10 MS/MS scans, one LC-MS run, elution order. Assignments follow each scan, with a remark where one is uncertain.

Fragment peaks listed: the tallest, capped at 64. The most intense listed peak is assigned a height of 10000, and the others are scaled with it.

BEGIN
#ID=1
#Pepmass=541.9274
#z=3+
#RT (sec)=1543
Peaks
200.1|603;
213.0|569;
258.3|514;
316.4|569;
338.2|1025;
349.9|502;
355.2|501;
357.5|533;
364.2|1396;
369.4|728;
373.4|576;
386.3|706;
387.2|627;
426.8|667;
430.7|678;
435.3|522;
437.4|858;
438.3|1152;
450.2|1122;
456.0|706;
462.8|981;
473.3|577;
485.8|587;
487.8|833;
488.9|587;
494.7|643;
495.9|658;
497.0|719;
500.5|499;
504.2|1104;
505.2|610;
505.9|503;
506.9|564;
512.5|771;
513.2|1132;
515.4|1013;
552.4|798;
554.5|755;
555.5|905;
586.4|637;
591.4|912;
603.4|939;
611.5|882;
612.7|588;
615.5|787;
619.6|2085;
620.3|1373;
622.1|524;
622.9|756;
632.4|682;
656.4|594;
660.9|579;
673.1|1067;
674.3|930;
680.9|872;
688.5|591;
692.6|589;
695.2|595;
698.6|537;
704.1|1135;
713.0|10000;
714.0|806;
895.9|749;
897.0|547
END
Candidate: AKWEAWN(deam)GNKGM(ox)SK (likely) or AKWEAWNGN(deam)KGM(ox)SK (unlikely)
The peaks do not settle the modification site.
Measured neutral mass: 1622.760 Da
What each peak is (best match):
mz,ion
200.1,b2
364.2,y3-NH3
386.3,b3
426.8,y8^2+
438.3,y4
515.4,b4
555.5,y10^2+
586.4,b5
619.6,y11^2+
713.0,y12^2+

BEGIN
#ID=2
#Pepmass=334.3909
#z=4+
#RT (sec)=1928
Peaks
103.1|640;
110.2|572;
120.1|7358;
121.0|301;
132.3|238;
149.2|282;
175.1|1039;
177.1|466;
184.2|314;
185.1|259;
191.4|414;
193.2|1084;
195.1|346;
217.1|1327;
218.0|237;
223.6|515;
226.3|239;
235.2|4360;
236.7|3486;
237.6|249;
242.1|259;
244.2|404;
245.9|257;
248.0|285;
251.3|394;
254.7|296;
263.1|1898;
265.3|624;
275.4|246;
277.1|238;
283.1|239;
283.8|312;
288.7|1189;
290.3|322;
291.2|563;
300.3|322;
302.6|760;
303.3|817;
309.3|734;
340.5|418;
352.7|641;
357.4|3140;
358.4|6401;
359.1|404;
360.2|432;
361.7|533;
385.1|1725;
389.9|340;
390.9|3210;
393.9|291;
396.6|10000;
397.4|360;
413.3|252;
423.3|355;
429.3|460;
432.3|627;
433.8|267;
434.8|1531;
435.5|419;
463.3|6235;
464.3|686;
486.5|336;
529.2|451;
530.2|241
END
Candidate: FDFGHW(ox)GHC(cam)R (possible) or FDFGH(ox)WGHC(cam)R (unlikely)
The peaks do not settle the modification site.
Measured neutral mass: 1333.534 Da
What each peak is (best match):
mz,ion
110.2,immonium H
120.1,immonium F
175.1,y1
235.2,a2
236.7,y3^2+
263.1,b2
358.4,y8^3+
396.6,y9^3+
434.8,y6^2+
463.3,y7^2+
529.2,y4

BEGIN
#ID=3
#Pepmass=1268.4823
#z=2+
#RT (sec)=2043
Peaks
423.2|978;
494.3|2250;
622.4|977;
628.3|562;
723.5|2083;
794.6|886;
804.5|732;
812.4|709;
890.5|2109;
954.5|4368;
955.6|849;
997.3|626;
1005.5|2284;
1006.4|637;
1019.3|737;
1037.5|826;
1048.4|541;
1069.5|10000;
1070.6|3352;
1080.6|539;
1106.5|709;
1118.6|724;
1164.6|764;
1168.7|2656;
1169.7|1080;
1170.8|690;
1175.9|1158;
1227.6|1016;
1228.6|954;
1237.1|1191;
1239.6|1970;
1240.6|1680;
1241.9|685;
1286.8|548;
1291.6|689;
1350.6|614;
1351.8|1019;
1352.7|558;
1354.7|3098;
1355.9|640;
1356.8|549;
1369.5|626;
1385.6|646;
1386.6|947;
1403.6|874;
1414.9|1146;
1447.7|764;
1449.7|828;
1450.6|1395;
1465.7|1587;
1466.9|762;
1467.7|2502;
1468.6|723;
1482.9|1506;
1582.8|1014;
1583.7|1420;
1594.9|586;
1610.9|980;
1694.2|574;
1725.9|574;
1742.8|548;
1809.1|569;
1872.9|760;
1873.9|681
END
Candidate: NADM(diox)SEDMQQDAVDC(cam)ATQAM(ox)EK (possible) or NADMSEDM(diox)QQDAVDC(cam)ATQAM(ox)EK (unlikely)
The peaks do not settle the modification site.
Species: Sus scrofa; Measured neutral mass: 2534.950 Da
What each peak is (best match):
mz,ion
423.2,y3
494.3,y4
622.4,y5
723.5,y6
794.6,y7
954.5,y8
955.6,y8 iso1
1037.5,b9-NH3
1069.5,y9
1070.6,y9 iso1
1118.6,y19^2+
1164.6,b10-H2O
1168.7,y10
1169.7,y10 iso1
1239.6,y11
1240.6,y11 iso1
1350.6,b12-H2O
1354.7,y12
1355.9,y12 iso1
1449.7,b13-H2O
1450.6,b13-NH3
1465.7,y13-NH3
1467.7,b13
1468.6,b13 iso1
1482.9,y13
1582.8,b14
1610.9,y14
1742.8,b15

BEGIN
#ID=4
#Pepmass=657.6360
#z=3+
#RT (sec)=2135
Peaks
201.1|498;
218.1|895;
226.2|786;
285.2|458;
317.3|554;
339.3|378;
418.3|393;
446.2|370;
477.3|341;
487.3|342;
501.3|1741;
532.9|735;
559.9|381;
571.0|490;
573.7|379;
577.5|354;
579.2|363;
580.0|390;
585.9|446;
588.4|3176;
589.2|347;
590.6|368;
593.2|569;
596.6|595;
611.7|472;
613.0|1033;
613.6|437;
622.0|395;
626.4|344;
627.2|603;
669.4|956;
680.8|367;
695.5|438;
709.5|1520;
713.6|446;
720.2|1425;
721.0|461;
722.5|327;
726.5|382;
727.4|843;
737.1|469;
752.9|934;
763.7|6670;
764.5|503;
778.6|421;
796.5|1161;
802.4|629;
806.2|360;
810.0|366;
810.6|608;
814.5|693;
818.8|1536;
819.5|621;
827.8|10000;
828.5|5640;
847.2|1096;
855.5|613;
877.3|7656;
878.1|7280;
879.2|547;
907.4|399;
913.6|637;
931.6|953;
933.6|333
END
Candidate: GC(cam)VQ(deam)STLC(cam)GREEPVSYK (probable)
Species: Sus scrofa; Measured neutral mass: 1969.886 Da
What each peak is:
mz,ion
218.1,b2
317.3,b3
446.2,b4
532.9,y9^2+
593.2,y5
613.0,y10^2+
669.4,y11^2+
720.2,y12^2+
722.5,y6
763.7,y13^2+
818.8,y14-H2O^2+
827.8,y14^2+
877.3,y15^2+
907.4,b8

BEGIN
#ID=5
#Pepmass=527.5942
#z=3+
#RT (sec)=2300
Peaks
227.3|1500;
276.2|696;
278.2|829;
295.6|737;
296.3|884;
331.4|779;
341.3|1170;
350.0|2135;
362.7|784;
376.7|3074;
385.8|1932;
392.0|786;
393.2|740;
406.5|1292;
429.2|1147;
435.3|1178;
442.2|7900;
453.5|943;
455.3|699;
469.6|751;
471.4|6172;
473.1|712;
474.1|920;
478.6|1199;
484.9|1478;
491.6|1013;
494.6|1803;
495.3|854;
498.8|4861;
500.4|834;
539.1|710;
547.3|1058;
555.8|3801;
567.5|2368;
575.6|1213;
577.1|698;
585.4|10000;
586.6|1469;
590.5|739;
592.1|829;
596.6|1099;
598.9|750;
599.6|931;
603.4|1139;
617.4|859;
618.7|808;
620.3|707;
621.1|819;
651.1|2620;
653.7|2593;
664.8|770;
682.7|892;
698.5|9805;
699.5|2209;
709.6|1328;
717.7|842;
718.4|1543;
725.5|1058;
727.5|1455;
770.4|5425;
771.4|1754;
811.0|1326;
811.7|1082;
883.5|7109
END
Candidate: YRQHPSNFQFQ(deam)K (likely) or YRQHPSNFQ(deam)FQK (unlikely)
The peaks do not settle the modification site.
Measured neutral mass: 1579.761 Da
What each peak is (best match):
mz,ion
350.0,y5^2+
442.2,b7^2+
498.8,y8^2+
567.5,y9^2+
585.4,b4
586.6,b4 iso1
653.7,b10^2+
698.5,y5
699.5,y5 iso1
883.5,b7

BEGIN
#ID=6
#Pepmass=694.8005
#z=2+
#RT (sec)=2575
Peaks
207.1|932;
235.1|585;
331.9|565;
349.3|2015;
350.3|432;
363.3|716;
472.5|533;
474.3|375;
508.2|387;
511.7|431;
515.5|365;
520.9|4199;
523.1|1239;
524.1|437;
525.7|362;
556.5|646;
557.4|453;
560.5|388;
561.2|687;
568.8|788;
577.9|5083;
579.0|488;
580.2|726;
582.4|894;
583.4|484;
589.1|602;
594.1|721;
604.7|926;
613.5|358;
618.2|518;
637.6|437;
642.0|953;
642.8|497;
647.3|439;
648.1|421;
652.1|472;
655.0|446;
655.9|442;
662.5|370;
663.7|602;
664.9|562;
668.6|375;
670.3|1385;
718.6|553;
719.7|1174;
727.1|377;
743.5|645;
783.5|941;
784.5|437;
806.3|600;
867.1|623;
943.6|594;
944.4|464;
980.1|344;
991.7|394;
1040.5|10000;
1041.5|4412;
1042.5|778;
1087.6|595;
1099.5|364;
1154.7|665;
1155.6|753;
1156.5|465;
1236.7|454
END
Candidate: YANPC(cam)IFC(cam)SEK (confident)
Measured neutral mass: 1387.586 Da; Termini: one end was not made by the enzyme
What each peak is:
mz,ion
207.1,a2
235.1,b2
349.3,b3
350.3,b3 iso1
363.3,y3
520.9,y8^2+
523.1,y4
524.1,y4 iso1
577.9,y9^2+
670.3,y5
783.5,y6
784.5,y6 iso1
943.6,y7
1040.5,y8
1041.5,y8 iso1
1154.7,y9

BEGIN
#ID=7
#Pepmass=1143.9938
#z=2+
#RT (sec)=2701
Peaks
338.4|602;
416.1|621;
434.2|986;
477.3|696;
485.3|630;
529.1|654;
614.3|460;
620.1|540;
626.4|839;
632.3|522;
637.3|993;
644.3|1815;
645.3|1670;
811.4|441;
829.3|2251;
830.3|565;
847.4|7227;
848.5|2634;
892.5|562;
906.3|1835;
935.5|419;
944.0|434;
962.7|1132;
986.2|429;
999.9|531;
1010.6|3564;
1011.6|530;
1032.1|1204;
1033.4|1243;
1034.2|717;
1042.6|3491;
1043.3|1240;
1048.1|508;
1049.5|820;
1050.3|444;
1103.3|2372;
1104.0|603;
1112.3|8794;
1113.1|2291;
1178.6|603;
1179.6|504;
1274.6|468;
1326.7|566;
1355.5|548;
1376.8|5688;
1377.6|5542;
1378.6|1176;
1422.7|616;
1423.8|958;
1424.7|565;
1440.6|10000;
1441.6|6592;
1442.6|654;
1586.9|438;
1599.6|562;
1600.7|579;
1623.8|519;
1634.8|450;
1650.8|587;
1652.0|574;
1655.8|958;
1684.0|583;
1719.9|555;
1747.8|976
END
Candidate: SHLFFC(cam)TREM(ox)DPIC(cam)GTN(deam)GK (probable)
Measured neutral mass: 2285.973 Da
What each peak is:
mz,ion
338.4,b3
477.3,y5
485.3,b4
614.3,b5-H2O
632.3,b5
637.3,y6
829.3,y8-H2O
847.4,y8
848.5,y8 iso1
906.3,b14^2+
962.7,y9
1032.1,y17^2+
1042.6,b17^2+
1049.5,b8
1178.6,b9
1179.6,b9 iso1
1422.7,b11-H2O
1423.8,b11-NH3
1424.7,b11-NH3 iso1
1440.6,b11
1441.6,b11 iso1
1650.8,b13
1652.0,b13 iso1
1655.8,y14

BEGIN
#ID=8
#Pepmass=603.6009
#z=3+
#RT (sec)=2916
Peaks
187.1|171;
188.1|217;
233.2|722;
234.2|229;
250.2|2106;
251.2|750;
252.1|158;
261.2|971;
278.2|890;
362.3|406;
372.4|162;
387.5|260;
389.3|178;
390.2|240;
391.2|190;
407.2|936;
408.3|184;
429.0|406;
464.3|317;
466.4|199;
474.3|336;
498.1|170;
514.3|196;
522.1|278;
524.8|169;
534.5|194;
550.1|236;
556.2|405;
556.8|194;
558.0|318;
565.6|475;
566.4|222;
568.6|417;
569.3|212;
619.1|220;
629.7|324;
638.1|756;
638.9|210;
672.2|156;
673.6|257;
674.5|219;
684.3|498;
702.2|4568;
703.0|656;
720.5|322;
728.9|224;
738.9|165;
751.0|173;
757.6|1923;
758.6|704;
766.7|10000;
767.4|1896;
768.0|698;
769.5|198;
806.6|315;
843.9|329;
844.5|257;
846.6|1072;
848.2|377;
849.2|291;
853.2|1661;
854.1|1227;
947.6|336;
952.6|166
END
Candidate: NYEGAYREW(diox)FQKEG (probable)
Measured neutral mass: 1807.781 Da
What each peak is:
mz,ion
250.2,a2
261.2,b2-NH3
278.2,b2
390.2,b3-NH3
407.2,b3
408.3,b3 iso1
464.3,b4
638.1,y9^2+
673.6,y10^2+
702.2,y11^2+
757.6,y12-H2O^2+
766.7,y12^2+
848.2,y13^2+

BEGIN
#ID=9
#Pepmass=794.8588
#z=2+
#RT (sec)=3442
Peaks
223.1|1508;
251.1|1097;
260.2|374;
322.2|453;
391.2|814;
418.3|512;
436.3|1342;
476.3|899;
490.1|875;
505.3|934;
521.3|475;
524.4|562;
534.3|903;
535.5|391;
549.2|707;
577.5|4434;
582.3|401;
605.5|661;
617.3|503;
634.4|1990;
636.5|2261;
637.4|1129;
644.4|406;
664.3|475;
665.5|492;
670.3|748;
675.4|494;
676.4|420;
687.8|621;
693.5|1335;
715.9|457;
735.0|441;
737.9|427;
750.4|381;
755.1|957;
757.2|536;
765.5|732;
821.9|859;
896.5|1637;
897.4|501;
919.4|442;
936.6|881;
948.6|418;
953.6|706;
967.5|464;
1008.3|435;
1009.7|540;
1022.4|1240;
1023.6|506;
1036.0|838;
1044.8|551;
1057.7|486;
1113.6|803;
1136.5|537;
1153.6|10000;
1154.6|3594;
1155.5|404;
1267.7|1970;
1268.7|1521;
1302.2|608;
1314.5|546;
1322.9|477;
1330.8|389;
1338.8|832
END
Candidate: SYANPC(cam)IFC(cam)SEKL (confident)
Measured neutral mass: 1587.703 Da; Termini: one end was not made by the enzyme
What each peak is:
mz,ion
223.1,a2
251.1,b2
260.2,y2
322.2,b3
418.3,b4-H2O
436.3,b4
476.3,y4
505.3,a5
577.5,y9^2+
634.4,y10^2+
636.5,y5
637.4,y5 iso1
675.4,b6-H2O
693.5,b6
765.5,y6-H2O
896.5,y7
897.4,y7 iso1
953.6,b8
1113.6,b9
1153.6,y9
1154.6,y9 iso1
1267.7,y10
1268.7,y10 iso1
1338.8,y11

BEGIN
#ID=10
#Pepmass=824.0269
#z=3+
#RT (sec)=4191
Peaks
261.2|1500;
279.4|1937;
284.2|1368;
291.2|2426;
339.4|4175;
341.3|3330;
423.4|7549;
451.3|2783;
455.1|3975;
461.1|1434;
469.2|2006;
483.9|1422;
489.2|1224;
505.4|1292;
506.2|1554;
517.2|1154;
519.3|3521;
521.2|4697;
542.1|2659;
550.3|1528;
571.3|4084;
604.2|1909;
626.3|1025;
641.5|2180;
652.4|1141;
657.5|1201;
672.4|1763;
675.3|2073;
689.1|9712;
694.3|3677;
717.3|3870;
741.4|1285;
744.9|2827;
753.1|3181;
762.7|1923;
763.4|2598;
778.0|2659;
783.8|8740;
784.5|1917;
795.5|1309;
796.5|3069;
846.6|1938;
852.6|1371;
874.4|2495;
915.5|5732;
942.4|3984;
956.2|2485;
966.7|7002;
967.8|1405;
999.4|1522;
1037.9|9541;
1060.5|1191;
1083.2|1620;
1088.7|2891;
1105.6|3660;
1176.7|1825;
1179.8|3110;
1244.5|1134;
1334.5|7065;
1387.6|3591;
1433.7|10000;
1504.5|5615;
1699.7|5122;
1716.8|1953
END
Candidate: C(pyrocam)GDDEDC(cam)FTGHGVAPDIGPIINK (unlikely)
Measured neutral mass: 2469.059 Da
What each peak is:
mz,ion
261.2,y2
483.9,y9^2+
519.3,y10^2+
542.1,b5-H2O or b9^2+
641.5,y6
675.3,b6
694.3,y14^2+
717.3,b13^2+
744.9,y15^2+
753.1,b14^2+
852.6,y8-NH3
915.5,b17^2+
956.2,y18^2+
966.7,y9
967.8,y9 iso1
1037.9,y10
1083.2,b9
1105.6,b21^2+
1176.7,y12-NH3
1334.5,b12
1387.6,y14
1433.7,b13
1504.5,b14
1716.8,b16

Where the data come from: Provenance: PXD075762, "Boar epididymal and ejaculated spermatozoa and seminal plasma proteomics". The biological source of the sample is Sus scrofa domesticus. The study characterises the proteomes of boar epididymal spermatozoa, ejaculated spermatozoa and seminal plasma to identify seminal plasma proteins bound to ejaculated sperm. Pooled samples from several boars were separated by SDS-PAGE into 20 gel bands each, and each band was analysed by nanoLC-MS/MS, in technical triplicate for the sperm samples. SDS protein extraction, SDS-PAGE (4-20%) cut into 20 bands, in-gel digestion, C18 zip-tip cleanup; nanoLC (PepMap C18 50 cm, 90 min gradient) on LTQ Orbitrap Velos, positive DDA top-20 CID. Recorded for this sample: strain: Pietrain; material: ejaculated spermatozoa; health: mature fertile; fraction: gel band 19; extract: SDS extraction, SDS-PAGE in-gel tryptic digest. The digest was prepared with trypsin. Acquisition details: instrument LTQ Orbitrap Velos, fragmentation CID. Low-resolution MS/MS; allow 0.5 m/z on fragment masses.